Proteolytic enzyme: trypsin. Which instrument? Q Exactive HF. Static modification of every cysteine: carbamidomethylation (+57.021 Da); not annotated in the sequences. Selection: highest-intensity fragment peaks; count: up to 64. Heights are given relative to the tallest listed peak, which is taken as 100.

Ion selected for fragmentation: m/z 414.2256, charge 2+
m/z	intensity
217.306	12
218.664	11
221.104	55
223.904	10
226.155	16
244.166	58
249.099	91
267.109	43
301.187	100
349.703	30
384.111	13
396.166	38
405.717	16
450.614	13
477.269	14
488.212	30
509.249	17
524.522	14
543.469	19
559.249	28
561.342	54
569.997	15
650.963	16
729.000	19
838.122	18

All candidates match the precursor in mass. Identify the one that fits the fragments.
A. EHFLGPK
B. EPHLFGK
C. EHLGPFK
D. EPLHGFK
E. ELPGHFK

A, i.e. EHFLGPK. Compare the matched b and y ions: 5 for A, 1 for B, 3 for C, 1 for D and 1 for E.

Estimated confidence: 0.95
What each peak is:
y2-H2O+ 226.16
y2+ 244.17
b2-H2O+ 249.10
b2+ 267.11
y3+ 301.19
y6++ 349.70
b3-H2O+ 396.17
b4-H2O+ 509.25
y5+ 561.34